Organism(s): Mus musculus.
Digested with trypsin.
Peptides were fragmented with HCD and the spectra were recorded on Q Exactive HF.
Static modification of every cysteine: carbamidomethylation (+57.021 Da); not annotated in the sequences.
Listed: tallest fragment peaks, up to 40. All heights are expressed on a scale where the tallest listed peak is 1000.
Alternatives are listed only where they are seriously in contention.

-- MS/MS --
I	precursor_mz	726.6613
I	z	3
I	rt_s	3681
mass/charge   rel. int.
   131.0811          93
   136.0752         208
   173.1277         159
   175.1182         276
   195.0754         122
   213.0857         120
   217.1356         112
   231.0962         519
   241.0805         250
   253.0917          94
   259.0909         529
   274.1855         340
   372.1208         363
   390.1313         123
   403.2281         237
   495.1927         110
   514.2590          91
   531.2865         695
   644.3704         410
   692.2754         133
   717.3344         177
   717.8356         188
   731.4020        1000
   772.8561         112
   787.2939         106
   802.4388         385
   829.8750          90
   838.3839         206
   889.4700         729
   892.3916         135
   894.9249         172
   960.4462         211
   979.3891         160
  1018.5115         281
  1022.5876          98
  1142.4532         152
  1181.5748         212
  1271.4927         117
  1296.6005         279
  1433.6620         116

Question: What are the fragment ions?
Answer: y1 +R (175.1182); y2 +V (274.1855); y3 +E (403.2281); y4 +Q (531.2865); y5 +L (644.3704); y6 +S (731.4020); y7 +A (802.4388); y8 +S (889.4700); y9 +E (1018.5115); y10 +Y (1181.5748); y11 +D (1296.6005); y12 +H (1433.6620); y12²⁺ (717.3344); y14²⁺ +NQ (838.3839); y15²⁺ +L (894.9249); y16²⁺ +M (960.4462); b2 +EE (259.0909); b3 +M (390.1313); y4-NH3 (514.2590); y13-NH3²⁺ (772.8561); y14-NH3²⁺ (829.8750); b2-H2O (241.0805); b3-H2O (372.1208); b8-H2O (979.3891); b9-H2O (1142.4532); b10-H2O (1271.4927); a2 (231.0962); int. HD (253.0917); int. NQHD (495.1927); imm. Y (136.0752); y12²⁺ isotope (717.8356)

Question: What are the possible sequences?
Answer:
1. EEMLNQHDYESASLQEVR | 99%

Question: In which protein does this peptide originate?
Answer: Alpha-actinin-3 (Actn3, O88990), residues 427 to 444.

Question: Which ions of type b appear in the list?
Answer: b2 and b3.

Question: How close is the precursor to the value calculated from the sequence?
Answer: Calculation gives m/z 726.6638, hence an error of -3.4 ppm.

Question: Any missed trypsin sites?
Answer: No missed sites.